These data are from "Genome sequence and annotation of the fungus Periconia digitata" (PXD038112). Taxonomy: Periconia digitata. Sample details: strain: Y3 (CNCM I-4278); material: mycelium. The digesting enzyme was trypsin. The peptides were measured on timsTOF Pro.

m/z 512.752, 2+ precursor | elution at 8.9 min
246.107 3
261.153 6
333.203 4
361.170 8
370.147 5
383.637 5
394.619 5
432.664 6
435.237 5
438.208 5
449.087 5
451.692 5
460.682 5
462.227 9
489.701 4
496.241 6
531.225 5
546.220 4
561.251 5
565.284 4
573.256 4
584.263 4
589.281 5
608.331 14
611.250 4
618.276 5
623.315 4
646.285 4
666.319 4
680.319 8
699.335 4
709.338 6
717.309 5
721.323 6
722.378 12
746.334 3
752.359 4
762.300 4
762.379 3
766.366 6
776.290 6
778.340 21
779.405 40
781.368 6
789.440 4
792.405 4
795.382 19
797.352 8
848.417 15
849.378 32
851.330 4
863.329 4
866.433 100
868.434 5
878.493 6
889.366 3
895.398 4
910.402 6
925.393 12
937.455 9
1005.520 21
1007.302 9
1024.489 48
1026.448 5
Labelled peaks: 246.11 = b_3; 261.15 = y_2; 546.22 = b_6-18; 608.33 = y_5; 646.29 = b_7-17; 722.38 = y_6; 746.33 = b_8-18; 762.38 = y_7-17; 779.41 = y_7; 848.42 = y_8-18; 866.43 = y_8; 937.46 = y_9
Sequence: SASGNFVTNK, probability 99%
Calculated mass: 1023.4985 Da
Organism: Periconia digitata
Stretches of unproven order: F6-T8, N9-K10